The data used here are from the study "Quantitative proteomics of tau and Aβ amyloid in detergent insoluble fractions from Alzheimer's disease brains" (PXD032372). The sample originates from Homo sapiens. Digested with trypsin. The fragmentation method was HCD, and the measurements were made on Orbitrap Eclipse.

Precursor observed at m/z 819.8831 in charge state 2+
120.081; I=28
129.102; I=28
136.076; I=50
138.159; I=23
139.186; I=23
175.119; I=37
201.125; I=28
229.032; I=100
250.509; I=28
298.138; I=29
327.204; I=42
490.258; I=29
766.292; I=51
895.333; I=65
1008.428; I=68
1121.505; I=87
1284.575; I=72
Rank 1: PSGLYLLEGC[Carbamidomethyl]VC[Carbamidomethyl]DR - high
Mods: carbamidomethylation on C10 and carbamidomethylation on C12 | Elemental formula: C69H111N19O23S2 | Explained intensity: 54% | Backbone bonds with an ion: 6 of 13 | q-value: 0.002 | Organism: Homo sapiens | Precursor neutral mass: 1637.752 Da | Residues the ladder does not order: P1-L4, G9-D13
Fragment ions:
175.119  y1
766.292  y6
895.333  y7
1008.428  y8
1121.505  y9
1284.575  y10
136.076  imm. Y